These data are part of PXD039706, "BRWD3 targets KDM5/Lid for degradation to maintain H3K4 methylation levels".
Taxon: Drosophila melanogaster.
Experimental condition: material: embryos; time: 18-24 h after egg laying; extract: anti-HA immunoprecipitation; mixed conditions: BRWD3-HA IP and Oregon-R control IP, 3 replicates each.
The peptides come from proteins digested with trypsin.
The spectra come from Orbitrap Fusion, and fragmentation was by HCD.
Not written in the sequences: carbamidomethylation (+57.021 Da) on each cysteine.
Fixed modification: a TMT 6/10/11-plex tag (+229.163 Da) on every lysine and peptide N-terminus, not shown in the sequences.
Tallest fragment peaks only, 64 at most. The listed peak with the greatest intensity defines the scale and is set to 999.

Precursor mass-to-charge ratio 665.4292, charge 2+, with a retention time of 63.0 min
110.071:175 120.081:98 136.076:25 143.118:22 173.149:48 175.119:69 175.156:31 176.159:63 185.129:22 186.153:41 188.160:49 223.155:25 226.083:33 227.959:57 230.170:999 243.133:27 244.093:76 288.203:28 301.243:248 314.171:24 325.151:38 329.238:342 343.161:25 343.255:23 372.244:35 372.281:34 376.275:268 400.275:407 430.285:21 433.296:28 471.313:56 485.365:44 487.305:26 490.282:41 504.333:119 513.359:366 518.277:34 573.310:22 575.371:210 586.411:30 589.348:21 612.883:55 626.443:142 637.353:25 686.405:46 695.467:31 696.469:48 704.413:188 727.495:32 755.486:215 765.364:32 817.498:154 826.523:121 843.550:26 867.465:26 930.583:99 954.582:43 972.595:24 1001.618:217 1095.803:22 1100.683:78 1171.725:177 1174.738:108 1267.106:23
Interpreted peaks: 376.275 = y_1, 504.333 = y_2, 575.371 = y_3, 704.413 = y_4, 817.498 = y_5, 930.583 = y_6, 1001.618 = y_7, 329.238 = b_1, 400.275 = b_2, 513.359 = b_3, 626.443 = b_4, 755.486 = b_5, 826.523 = b_6, 954.582 = b_7, 487.305 = y_2-17, 686.405 = y_4-18, 301.243 = a_1, 372.281 = a_2, 485.365 = a_3, 727.495 = a_5, 185.129 = AL internal, 243.133 = LE internal, 314.171 = LEA internal, 230.170 = cleaved tag
Likeliest peptide: VALLEAQK
Confidence: firm
Formula: C55[13C]8H110N12[15N]2O16
Calculated mass: 1328.8433 Da
Matched intensity: 70%
From protein: Dynactin subunit 1 (DCTN1-p150, P13496)
Position in protein: 220-227
Observed mass: 1328.844 Da
Stretches of unproven order: none